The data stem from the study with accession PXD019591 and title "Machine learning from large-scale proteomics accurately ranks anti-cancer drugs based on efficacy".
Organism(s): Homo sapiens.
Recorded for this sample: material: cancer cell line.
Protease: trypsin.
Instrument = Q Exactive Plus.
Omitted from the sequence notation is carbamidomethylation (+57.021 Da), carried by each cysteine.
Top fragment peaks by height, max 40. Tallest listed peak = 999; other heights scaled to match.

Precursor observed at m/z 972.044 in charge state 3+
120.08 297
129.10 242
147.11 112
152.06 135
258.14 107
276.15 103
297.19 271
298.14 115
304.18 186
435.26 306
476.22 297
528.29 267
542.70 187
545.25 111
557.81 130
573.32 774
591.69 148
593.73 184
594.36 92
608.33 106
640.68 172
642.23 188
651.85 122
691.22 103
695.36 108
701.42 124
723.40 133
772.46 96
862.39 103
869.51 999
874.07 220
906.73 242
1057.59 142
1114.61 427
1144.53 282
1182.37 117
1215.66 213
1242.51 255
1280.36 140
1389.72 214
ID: RFGDS[+79.9663]S[+79.9663]DS[+79.9663]DNGFSSTGSTPAKPTVEK 95%
Mods: phosphorylation on S5, phosphorylation on S6 and phosphorylation on S8
Monoisotopic mass: 2913.1144 Da
Share of listed intensity explained: 69%
Cleavages seen: 13 of 25
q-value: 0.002
From protein: m7GpppN-mRNA hydrolase (DCP2, Q8IU60)
Location: 242-267
Neutral mass: 2913.110 Da
Residues the ladder does not order: R1-F2, G3-D4, S5-F12, S17-T18, P22-V24
Interpreted peaks:
imm(F)	120.08
y1-H2O	129.10
y1	147.11
y2-H2O	258.14
y2	276.15
int. PAK	297.19
b2	304.18
y8^2	435.26
b4	476.22
b5-H3PO4	545.25
y11^2	557.81
y5	573.32
int. PAKPTV	594.36
y12^2	608.33
b11-H3PO4^2	640.68
y13^2	651.85
y14^2	695.36
y6	701.42
y7	772.46
y8	869.51
y10	1057.59
y11	1114.61
y12	1215.66
b11-H3PO4	1280.36
y14	1389.72